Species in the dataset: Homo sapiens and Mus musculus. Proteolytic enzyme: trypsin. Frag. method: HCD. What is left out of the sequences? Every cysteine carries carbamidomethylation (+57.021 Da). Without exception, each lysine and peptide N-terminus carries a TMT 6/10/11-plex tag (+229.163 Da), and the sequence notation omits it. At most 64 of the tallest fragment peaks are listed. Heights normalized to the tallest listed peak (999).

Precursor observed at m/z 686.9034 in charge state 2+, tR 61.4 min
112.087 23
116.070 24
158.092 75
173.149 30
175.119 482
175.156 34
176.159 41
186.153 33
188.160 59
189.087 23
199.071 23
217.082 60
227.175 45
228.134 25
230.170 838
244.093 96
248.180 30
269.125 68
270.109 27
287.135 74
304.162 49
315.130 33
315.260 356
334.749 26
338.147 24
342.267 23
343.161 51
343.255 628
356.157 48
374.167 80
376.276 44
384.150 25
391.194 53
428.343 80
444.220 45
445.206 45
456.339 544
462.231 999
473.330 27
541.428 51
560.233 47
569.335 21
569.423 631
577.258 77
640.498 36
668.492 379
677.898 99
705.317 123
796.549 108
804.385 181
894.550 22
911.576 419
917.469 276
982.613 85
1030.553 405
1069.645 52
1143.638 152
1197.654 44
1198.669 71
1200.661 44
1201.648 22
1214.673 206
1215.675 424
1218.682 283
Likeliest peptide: LLIVQDASER
Confidence: possible, 50%
Could also be: LLLVQDASER (possible, 50%)
Observed mass: 1371.792 Da
Matched peaks for the first candidate:
mz,ion
112.09,immonium R-NH3
158.09,y1-NH3+
175.12,y1+
189.09,SE-CO internal
199.07,SE-H2O internal
217.08,SE internal
227.18,LI internal
228.13,VQ internal
230.17,cleaved tag
244.09,QD internal
287.14,y2-NH3+
304.16,y2+
315.13,QDA internal
315.26,a1+
343.16,VQD internal
343.26,b1+
374.17,y3-NH3+
391.19,y3+
428.34,a2+
444.22,y4-H2O+
445.21,y4-NH3+
456.34,b2+
462.23,y4+
541.43,a3+
560.23,y5-NH3+
569.42,b3+
577.26,y5+
640.50,a4+
668.49,b4+
677.90,parent-H2O++
705.32,y6+
796.55,b5+
804.39,y7+
894.55,b6-NH3+
911.58,b6+
917.47,y8+
982.61,b7+
1030.55,y9+
1069.65,b8+